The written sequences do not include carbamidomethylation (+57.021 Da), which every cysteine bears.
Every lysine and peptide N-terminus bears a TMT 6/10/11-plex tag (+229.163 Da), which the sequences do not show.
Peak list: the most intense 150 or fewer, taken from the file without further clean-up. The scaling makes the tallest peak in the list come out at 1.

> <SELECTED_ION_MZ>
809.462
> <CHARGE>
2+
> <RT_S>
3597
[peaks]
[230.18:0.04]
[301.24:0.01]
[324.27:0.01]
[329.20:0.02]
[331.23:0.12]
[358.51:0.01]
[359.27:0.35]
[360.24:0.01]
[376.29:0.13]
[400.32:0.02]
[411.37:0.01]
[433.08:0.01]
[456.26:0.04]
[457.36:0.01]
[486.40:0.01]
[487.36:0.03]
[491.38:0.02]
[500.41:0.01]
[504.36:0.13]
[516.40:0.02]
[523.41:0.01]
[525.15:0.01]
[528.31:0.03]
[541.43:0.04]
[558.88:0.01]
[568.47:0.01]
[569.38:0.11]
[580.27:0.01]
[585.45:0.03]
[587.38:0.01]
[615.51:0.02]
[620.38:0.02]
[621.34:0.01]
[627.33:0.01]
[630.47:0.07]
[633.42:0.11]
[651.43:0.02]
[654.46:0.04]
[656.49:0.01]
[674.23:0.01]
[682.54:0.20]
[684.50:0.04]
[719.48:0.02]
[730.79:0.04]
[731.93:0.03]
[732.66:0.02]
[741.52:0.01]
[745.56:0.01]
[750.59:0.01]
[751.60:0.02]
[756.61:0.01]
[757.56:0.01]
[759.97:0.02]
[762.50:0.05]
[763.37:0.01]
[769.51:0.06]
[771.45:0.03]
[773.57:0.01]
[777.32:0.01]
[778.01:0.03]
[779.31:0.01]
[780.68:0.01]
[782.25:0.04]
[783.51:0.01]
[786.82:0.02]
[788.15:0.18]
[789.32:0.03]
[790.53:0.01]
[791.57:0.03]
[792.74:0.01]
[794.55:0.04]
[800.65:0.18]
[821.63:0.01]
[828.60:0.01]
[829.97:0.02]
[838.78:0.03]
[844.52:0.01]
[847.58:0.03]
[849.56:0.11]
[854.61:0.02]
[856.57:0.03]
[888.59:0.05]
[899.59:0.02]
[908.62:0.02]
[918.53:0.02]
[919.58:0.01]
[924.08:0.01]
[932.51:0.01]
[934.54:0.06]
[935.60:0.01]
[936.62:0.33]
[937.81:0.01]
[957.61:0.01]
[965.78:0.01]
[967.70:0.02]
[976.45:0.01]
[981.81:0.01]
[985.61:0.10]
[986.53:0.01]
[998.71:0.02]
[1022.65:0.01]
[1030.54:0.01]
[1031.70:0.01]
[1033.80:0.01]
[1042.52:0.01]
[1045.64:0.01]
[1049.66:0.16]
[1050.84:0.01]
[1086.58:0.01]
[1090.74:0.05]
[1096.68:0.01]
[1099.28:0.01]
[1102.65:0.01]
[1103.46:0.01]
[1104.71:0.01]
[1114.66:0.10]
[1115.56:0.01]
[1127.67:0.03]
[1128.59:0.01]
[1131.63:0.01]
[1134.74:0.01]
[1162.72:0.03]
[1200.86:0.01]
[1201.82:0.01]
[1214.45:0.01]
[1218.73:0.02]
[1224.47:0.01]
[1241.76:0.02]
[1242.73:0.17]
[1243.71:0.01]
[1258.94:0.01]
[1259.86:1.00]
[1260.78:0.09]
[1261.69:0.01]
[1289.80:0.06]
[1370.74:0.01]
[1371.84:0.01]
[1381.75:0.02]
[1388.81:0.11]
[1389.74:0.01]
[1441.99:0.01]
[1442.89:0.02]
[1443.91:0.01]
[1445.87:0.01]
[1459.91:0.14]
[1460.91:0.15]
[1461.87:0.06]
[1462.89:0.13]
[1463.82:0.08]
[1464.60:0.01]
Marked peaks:
* 376.29 = y1 +K
* 504.36 = y2 +Q
* 633.42 = y3 +E
* 762.50 = y4 +E
* 849.56 = y5 +S
* 936.62 = y6 +S
* 1049.66 = y7 +I
* 1162.72 = y8 +I
* 1259.86 = y9 +P
* 630.47 = y9^2+
* 359.27 = b1 +E
* 456.26 = b2 +P
* 569.38 = b3 +I
* 682.54 = b4 +I
* 769.51 = b5 +S
* 856.57 = b6 +S
* 985.61 = b7 +E
* 1114.66 = b8 +E
* 1242.73 = b9 +Q
* 487.36 = y2-NH3
* 1241.76 = y9-H2O
* 751.60 = b5-H2O
* 331.23 = a1
* 541.43 = a3
* 654.46 = a4
* 800.65 = prec-H2O^2+
* 360.24 = b1 13C
* 457.36 = b2 13C
* 763.37 = y4 13C
* 937.81 = y6 13C
* 986.53 = b7 13C
* 1050.84 = y7 13C
* 1115.56 = b8 13C
* 1243.71 = b9 13C
* 1260.78 = y9 13C
Best match: EPIISSEEQK [99%]
Matched intensity: 60%
Bonds covered: 9 of 9
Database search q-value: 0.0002
Source protein: Cilia- and flagella-associated protein 298 (CFAP298, P57076)
Taxon: Homo sapiens

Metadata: Sample origin: Homo sapiens. Proteolytic enzyme: trypsin. Spectra were acquired by CID fragmentation; the instrument was Orbitrap Fusion Lumos. MS2 resolution: low (0.5 m/z tolerance).